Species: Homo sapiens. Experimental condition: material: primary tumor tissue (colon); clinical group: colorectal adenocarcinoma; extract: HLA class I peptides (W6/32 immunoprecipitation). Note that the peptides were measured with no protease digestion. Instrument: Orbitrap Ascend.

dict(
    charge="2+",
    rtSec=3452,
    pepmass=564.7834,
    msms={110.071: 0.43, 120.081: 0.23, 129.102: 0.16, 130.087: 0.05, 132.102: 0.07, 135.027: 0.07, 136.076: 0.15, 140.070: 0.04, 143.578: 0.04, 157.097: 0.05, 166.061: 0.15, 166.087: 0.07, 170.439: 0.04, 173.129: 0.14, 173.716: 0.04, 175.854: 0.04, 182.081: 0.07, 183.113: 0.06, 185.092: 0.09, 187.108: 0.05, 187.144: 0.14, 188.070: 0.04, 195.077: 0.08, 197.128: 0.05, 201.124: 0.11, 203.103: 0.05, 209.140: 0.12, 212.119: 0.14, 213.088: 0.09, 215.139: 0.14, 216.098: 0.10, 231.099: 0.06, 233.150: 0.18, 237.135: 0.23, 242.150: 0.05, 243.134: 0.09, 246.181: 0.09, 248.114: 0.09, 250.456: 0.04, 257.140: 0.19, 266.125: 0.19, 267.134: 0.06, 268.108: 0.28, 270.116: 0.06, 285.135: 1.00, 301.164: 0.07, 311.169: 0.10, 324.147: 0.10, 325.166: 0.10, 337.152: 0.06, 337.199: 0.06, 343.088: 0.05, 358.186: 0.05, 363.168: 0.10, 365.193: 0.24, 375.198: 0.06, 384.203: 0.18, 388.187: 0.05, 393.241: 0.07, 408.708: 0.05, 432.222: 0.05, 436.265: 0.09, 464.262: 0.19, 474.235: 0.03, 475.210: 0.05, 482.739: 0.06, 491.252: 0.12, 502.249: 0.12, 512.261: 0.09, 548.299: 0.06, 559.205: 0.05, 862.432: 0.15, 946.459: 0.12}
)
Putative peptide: FHVGAHVNTF
P(correct): 0.99
Modified residues: none | Calculated mass: 1127.5512 Da | Precursor error: +0.9 ppm | Matched intensity: 40% | Bonds covered: 7 of 9 | Protein: Cleavage and polyadenylation specificity factor subunit 1 (CPSF1, Q10570) | Location: 1302-1311 | Protein's organism: Homo sapiens | Order taken from the database: G4-A5, V7-N8
What each peak is: y1 = 166.087, y2 = 267.134, y9^2 = 491.252, b2 = 285.135, b3 = 384.203, b5 = 512.261, b6^2 = 325.166, b8 = 862.432, y3-H2O = 363.168, y9-NH3^2 = 482.739, b9-NH3 = 946.459, a2 = 257.140, int GAH = 266.125, int HVGA = 365.193, H immonium = 110.071, F immonium = 120.081